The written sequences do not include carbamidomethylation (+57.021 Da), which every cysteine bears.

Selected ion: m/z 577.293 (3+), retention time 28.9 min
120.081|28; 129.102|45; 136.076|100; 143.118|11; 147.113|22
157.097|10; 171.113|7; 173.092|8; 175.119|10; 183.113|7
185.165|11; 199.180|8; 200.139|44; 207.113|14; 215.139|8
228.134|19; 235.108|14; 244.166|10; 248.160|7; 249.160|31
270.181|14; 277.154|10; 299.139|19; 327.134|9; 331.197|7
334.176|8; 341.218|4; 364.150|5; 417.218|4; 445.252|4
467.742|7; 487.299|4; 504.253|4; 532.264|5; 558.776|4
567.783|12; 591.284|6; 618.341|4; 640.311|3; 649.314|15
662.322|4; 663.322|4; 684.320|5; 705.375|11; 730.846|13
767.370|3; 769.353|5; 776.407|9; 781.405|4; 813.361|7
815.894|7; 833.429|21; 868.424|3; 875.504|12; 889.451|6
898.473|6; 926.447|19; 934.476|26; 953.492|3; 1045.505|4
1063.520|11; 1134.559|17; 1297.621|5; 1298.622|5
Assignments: {"a2": 129.102, "imm(Y)": 136.076, "internal-GL-CO": 143.118, "y1": 147.113, "b2": 157.097, "internal-GL": 171.113, "internal-YA-CO": 207.113, "internal-YA": 235.108, "internal-LY-CO": 249.160, "b3": 270.181, "internal-LY": 277.154, "internal-YY-CO": 299.139, "internal-YY": 327.134, "y3": 331.197, "internal-GLY": 334.176, "internal-YAE": 364.150, "y8 2+": 417.218, "y9 2+": 467.742, "y4": 487.299, "y10 2+": 532.264, "y11-H2O 2+": 558.776, "y11 2+": 567.783, "y5": 618.341, "y12-H2O 2+": 640.311, "y12 2+": 649.314, "y6": 705.375, "y13 2+": 730.846, "y7": 776.407, "y15 2+": 815.894, "y8": 833.429, "y9": 934.476, "y10-H2O": 1045.505, "y10": 1063.520, "y11": 1134.559, "y12": 1297.621, "y12 iso1": 1298.622}
Peptide call: VGLYYAETGASMRPSK
Confidence: confident, 99%
Modifications: none
Theoretical neutral mass: 1728.8505 Da
Intensity explained: 67%
Bonds covered: 14 of 15
Neutral mass: 1728.857 Da
Residues whose order the peaks leave open: P14-S15
Further peaks fit a co-eluting peptide: NILEASYDTK, charge 2, m/z 577.29; its peaks: b2 228.134, y2 248.160, b3 341.218, y6 684.320, y7 813.361, y8 926.447

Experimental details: Protease used: trypsin. Spectra were acquired on Q Exactive HF.